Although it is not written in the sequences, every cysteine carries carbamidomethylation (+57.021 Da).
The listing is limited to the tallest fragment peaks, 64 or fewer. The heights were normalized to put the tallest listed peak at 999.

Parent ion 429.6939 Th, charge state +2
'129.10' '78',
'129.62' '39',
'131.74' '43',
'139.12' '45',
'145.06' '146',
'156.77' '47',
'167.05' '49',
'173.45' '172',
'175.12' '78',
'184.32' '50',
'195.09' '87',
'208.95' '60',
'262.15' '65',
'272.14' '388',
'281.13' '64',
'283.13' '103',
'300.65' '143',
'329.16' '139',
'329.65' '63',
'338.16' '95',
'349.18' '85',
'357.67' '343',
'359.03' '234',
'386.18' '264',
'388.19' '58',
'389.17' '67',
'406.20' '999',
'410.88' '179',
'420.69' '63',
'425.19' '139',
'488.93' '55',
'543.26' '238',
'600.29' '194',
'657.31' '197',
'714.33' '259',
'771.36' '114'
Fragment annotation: y1 = 175.12, y2 = 262.15, y3 = 349.18, y4 = 406.20, y5 = 543.26, y5++ = 272.14, y6 = 600.29, y6++ = 300.65, y7 = 657.31, y7++ = 329.16, y8 = 714.33, y8++ = 357.67, y9 = 771.36, y9++ = 386.18, b2 = 145.06, y4-H2O = 388.19, y4-NH3 = 389.17, p-H2O++ = 420.69, internal-GH = 195.09
Best candidate: SGGGGHGSSR, probability 99%
Mods: none | Calculated mass: 857.3740 Da | Share of listed intensity explained: 72% | Backbone bonds with an ion: 9 of 9 | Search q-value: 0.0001 | From protein: ATP-dependent RNA helicase DDX3X (DDX3X, O00571) | Taxon: Homo sapiens | Order not shown by the fragments: none

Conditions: Sample: Homo sapiens. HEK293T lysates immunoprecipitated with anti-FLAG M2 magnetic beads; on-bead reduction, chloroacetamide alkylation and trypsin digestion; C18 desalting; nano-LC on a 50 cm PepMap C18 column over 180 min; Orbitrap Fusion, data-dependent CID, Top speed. Experimental condition: strain: HEK293T; material: cells; genotype: 3x-FLAG empty vector; treatment: anti-FLAG pull-down; extract: anti-FLAG immunoprecipitation. Proteolytic enzyme: trypsin. Tandem mass spectra were obtained on Orbitrap Fusion by means of HCD fragmentation.